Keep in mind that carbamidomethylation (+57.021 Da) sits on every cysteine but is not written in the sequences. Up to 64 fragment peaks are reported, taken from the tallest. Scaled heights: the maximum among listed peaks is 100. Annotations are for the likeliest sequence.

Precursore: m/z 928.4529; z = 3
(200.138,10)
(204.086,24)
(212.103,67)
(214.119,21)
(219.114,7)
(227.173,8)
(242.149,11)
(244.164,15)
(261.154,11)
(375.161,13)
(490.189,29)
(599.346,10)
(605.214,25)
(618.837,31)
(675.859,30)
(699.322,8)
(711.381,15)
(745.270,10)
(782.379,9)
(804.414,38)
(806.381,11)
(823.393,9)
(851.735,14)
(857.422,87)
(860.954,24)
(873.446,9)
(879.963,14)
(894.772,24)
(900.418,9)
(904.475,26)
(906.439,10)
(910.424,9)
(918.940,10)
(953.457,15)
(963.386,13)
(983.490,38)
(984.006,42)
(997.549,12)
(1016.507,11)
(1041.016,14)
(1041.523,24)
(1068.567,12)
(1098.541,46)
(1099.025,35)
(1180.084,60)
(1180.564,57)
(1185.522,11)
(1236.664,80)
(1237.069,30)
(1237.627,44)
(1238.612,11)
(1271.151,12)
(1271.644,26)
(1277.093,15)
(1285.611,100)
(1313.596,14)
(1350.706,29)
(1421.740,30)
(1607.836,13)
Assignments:
212.103 → int(PN)
214.119 → b(2)
242.149 → int(IQ)
261.154 → y(3)
375.161 → int(PNY)
490.189 → int(PNYD)
599.346 → y(6)
605.214 → int(PNYDD)
618.837 → y(12)++
675.859 → y(13)++
711.381 → y(14)++
804.414 → y(15)++
860.954 → y(16)++
904.475 → y(17)++
983.490 → y(19)++
997.549 → y(9)
1041.016 → y(20)++
1041.523 → y(20)++ iso1
1068.567 → y(10)
1098.541 → y(21)++
1180.084 → y(22)++
1236.664 → y(12)
1237.069 → y(23)++
1277.093 → y(24)-NH3++
1285.611 → y(24)++
1350.706 → y(13)
1421.740 → y(14)
1607.836 → y(15)
Potential peptides: {"NVPNYDDGTSLWANPAANQRPIQGGK": "99%"}
Mods: none
Chemical formula: C120H183N37O40
Calculated monoisotopic mass: 2782.3423 Da
Mass error: -2.0 ppm
Matched intensity: 59%
Backbone bonds with an ion: 16 of 25
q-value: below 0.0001
Order not fixed by the main ion series: N1-V2, G8-T9, P15-A16, N18-R20, P21-Q23, G24-K26

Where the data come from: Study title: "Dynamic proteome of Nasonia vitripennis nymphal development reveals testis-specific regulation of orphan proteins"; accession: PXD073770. Sample organism: Nasonia vitripennis. Proteolysis was carried out with trypsin. Instrument of acquisition: Q Exactive HF.